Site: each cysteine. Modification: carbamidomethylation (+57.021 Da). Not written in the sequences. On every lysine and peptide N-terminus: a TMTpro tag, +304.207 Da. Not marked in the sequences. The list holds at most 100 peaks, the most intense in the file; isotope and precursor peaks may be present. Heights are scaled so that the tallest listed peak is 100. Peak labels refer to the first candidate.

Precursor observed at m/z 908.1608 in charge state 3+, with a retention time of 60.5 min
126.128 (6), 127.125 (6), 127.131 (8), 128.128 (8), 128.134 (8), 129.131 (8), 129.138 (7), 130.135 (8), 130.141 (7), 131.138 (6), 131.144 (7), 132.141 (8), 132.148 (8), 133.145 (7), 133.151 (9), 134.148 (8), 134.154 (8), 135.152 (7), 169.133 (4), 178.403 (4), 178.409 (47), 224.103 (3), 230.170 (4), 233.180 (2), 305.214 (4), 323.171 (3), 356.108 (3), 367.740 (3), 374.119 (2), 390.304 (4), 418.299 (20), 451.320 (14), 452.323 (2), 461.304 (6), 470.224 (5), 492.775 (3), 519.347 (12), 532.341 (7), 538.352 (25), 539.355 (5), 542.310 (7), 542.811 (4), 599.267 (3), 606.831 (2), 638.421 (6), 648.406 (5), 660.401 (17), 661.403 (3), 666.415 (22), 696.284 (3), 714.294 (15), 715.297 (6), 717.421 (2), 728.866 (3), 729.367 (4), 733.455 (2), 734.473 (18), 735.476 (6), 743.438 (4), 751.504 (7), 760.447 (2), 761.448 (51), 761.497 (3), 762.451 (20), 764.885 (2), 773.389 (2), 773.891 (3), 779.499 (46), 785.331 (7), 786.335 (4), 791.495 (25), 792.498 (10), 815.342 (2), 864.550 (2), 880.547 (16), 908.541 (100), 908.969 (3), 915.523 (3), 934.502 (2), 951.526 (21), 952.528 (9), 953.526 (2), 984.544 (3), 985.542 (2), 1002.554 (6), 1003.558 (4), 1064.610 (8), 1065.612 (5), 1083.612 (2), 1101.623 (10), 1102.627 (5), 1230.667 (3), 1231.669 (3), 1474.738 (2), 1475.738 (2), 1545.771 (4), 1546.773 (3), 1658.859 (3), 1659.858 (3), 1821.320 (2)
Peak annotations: 451.320 y1; 538.352 y2; 734.473 y4; 367.740 y4++; 791.495 y5; 951.526 y6; 1064.610 y7; 461.304 b2; 532.341 b3; 660.401 b4; 761.448 b5; 915.523 b7; 1002.554 b8; 1101.623 b9; 1230.667 b10; 1474.738 b12; 1545.771 b13; 1658.859 b14; 934.502 y6-NH3; 743.438 b5-H2O; 984.544 b8-H2O; 1083.612 b9-H2O; 733.455 a5; 356.108 int. EED-H2O; 374.119 int. EED; 470.224 int. PGSVE; 599.267 int. PGSVEE; 305.214 intact tag; 126.128 reporter; 127.125 reporter; 127.131 reporter; 128.128 reporter; 128.134 reporter; 129.131 reporter; 129.138 reporter; 130.135 reporter; 130.141 reporter; 131.138 reporter; 131.144 reporter; 132.141 reporter; 132.148 reporter; 133.145 reporter; 133.151 reporter; 134.148 reporter; 134.154 reporter; 135.152 reporter; 452.323 y1 iso1; 539.355 y2 iso1; 661.403 b4 iso1; 735.476 y4 iso1; 762.451 b5 iso1; 792.498 y5 iso1; 952.528 y6 iso1; 953.526 y6 iso2; 985.542 b8-H2O iso1; 1003.558 b8 iso1; 1065.612 y7 iso1; 1102.627 b9 iso1; 1231.669 b10 iso1; 1475.738 b12 iso1; 1546.773 b13 iso1; 1659.858 b14 iso1
Peptide candidates:
  GVAQTPGSVEEDALLCGPVSK (confidence 0.99)
Mods: only the fixed ones | Molecular formula: C105[13C]14H198N26[15N]4O39S | Calculated mass: 2721.4504 Da | Precursor error: +3.7 ppm | From protein: Mitochondrial genome maintenance exonuclease 1 (MGME1, Q9BQP7) | Species: Homo sapiens | Neutral mass: 2721.461 Da

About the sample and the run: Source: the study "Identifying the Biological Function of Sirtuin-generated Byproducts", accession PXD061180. The origin of the sample is Homo sapiens. The enzyme used for digestion was trypsin. The instrument in this experiment was Orbitrap Fusion Lumos; ions were fragmented by HCD.